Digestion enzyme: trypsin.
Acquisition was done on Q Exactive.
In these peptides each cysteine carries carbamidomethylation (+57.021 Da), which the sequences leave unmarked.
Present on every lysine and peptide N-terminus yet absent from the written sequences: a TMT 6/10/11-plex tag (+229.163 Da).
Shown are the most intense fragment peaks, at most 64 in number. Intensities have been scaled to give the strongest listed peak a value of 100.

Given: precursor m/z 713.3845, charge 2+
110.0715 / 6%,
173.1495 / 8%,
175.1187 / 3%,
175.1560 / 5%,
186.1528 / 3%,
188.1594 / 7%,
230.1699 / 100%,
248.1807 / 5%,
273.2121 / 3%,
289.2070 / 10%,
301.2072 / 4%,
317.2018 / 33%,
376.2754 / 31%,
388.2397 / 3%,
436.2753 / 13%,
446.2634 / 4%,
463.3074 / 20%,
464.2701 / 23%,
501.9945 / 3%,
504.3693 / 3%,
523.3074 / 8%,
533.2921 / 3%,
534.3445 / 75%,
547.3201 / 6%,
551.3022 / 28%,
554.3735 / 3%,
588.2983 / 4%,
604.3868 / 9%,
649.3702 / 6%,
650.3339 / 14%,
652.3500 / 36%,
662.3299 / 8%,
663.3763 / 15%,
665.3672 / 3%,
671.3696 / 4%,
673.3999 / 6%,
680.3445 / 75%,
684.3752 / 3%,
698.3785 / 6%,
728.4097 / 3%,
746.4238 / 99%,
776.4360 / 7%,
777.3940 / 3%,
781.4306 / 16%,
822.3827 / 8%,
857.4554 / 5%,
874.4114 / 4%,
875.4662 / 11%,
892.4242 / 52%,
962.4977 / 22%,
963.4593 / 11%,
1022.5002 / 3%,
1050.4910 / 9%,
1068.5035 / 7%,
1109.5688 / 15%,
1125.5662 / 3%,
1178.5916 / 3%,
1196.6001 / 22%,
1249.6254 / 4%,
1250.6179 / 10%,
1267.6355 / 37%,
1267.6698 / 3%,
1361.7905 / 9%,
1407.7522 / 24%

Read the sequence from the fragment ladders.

The precursor ion (m/z 713.3845, charge 2+) has a neutral mass of 1424.754 Da.

y series from the C-terminal end, starting value H2O + H+ (19.018):
y1 376.2754: +357.2576 = K(+229.16)
y2 463.3074: +87.0320 = S
y3 534.3445: +71.0371 = A
y4 649.3702: +115.0257 = D
y5 746.4238: +97.0536 = P
y6 875.4662: +129.0424 = E
y7 962.4977: +87.0315 = S
y8 1109.5688: +147.0711 = F
What is left from the last y ion to MH+: 316.19 = S with the terminal +229.16

The b-ion series, read from the N-terminus, with a start of 1.007 (one proton):
b1 317.2018: +316.1945 = S with the terminal +229.16
b2 464.2701: +147.0683 = F
b3 551.3022: +87.0321 = S
b4 680.3445: +129.0423 = E
b5 777.3940: +97.0495 = P
b6 892.4242: +115.0302 = D
b7 963.4593: +71.0351 = A
b8 1050.4910: +87.0317 = S
Step from the last b ion to MH+ less water: 357.26 = K(+229.16)

The sequence assigned to this spectrum is SFSEPDASK, and its computed mass is 1424.755 Da.

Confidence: 99%
What each peak is: {"230.1699": "tag ion", "746.4238": "y5+", "680.3445": "b4+", "534.3445": "y3+", "892.4242": "b6+", "652.3500": "a4+", "317.2018": "b1+", "376.2754": "y1+", "551.3022": "b3+", "464.2701": "b2+", "962.4977": "y7+", "463.3074": "y2+", "1109.5688": "y8+", "436.2753": "a2+", "963.4593": "b7+", "875.4662": "y6+", "289.2070": "a1+", "1050.4910": "b8+", "662.3299": "b4-H2O+", "523.3074": "a3+", "649.3702": "y4+", "857.4554": "y6-H2O+", "446.2634": "b2-H2O+", "874.4114": "b6-H2O+", "777.3940": "b5+", "533.2921": "b3-H2O+", "1022.5002": "a8+", "728.4097": "y5-H2O+"}